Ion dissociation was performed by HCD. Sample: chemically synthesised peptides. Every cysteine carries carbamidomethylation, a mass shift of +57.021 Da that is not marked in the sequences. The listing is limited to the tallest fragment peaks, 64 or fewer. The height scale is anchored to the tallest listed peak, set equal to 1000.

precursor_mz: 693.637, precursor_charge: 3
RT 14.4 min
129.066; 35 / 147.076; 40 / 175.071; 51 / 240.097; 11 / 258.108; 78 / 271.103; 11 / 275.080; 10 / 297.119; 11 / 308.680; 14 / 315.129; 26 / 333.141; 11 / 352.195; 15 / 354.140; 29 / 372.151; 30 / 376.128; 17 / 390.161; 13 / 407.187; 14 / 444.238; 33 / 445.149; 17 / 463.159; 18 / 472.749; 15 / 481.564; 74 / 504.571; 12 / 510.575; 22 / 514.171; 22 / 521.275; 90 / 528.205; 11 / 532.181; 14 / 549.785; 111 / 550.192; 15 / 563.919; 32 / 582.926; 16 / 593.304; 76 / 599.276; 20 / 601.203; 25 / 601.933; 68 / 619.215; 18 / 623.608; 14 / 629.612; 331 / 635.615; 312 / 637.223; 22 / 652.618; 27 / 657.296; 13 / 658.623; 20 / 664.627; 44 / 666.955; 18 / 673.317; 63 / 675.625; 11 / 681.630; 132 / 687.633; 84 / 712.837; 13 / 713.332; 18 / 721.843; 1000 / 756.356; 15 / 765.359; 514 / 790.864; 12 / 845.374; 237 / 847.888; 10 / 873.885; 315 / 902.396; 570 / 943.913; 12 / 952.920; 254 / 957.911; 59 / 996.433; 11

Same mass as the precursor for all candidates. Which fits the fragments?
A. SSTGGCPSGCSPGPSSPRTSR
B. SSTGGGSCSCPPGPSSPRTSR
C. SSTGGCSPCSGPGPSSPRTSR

The peptide is SSTGGCSPCSGPGPSSPRTSR (C).

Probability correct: 99%
Fragment matches:
308.680: y5++
352.195: y6++
444.238: y8++
472.749: y9++
521.275: y10++
549.785: y11++
593.304: y12++
673.317: y13++
721.843: y14++
765.359: y15++
845.374: y16++
873.885: y17++
902.396: y18++
601.933: y18+++
952.920: y19++
635.615: y19+++
996.433: y20++
664.627: y20+++
175.071: b2
333.141: b4
390.161: b5
550.192: b6
637.223: b7
712.837: y14-H2O++
713.332: y14-NH3++
756.356: y15-H2O++
943.913: y19-H2O++
258.108: b3-H2O
315.129: b4-H2O
372.151: b5-H2O
532.181: b6-H2O
619.215: b7-H2O
147.076: a2
687.633: prec-H2O+++
275.080: internal GGC
376.128: internal TGGC